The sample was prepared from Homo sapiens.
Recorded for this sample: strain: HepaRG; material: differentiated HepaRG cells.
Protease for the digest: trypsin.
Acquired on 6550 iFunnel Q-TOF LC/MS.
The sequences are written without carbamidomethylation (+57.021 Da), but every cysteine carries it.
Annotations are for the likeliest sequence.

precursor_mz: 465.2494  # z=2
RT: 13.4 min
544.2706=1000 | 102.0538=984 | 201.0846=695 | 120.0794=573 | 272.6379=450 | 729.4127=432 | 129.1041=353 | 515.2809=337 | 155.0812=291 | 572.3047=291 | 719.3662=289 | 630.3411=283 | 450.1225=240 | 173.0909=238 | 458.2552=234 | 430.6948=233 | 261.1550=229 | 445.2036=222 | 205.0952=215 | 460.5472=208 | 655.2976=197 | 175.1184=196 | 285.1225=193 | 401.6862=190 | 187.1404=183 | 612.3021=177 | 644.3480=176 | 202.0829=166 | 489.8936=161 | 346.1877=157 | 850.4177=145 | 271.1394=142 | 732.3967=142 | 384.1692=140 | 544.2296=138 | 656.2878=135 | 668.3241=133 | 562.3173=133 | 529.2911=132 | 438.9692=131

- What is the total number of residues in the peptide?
  It has 9 residues.

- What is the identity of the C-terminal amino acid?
  Lysine, i.e. K.

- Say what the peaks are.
  y4 458.26
y5 +A 529.29
y6 +T 630.34
y7 +V 729.41
b2 +AE 201.08
a2 173.09
imm E 102.05

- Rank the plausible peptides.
  AEVTAPDVK
Reliability: 0.99
Could also be: none

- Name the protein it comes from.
  Protein AHNAK2 (AHNAK2, Q8IVF2), residues 785 to 793.

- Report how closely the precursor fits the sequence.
  m/z calculated: 465.2506. Resulting error: -2.5 ppm.

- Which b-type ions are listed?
  b2.